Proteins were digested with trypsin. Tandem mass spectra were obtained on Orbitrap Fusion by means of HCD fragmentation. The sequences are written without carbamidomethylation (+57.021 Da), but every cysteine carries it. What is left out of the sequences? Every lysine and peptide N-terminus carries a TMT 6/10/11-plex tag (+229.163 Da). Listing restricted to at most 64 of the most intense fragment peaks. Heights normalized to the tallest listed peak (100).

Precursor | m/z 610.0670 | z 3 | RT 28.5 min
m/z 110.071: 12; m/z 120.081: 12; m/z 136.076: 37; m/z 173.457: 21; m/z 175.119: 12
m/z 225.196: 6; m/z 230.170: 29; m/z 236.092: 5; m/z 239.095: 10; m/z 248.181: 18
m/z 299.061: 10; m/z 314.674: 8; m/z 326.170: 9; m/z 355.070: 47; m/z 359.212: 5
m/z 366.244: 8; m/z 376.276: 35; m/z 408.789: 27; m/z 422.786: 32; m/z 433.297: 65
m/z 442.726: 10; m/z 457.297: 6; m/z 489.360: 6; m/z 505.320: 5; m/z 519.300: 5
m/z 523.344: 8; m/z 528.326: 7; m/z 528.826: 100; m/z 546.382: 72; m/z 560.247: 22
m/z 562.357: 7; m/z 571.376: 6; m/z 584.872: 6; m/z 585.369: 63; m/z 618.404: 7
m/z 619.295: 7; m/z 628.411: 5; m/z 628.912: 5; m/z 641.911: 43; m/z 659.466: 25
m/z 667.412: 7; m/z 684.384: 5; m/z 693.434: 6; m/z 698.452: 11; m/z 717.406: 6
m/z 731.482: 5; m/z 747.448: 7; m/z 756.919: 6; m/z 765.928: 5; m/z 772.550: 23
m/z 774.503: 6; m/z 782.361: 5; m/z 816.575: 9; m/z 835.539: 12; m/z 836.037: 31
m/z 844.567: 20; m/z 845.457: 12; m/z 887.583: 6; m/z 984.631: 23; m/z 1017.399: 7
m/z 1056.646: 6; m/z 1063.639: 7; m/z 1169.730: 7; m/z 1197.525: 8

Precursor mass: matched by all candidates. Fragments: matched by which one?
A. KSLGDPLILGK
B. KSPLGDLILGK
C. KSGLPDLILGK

C
b and y ions matched to peaks: 14 for A, 12 for B and 17 for C.

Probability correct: 0.99
Matched peaks: 230.17 intact tag, 326.17 internal LPD, 366.24 b3 2+, 376.28 y1, 422.79 b4 2+, 433.30 y2, 528.83 b6 2+, 546.38 y3, 585.37 b7 2+, 641.91 b8 2+, 659.47 y4, 698.45 b9 2+, 731.48 b3, 772.55 y5, 816.58 a4, 844.57 b4, 887.58 y6, 984.63 y7, 1056.65 b6, 1169.73 b7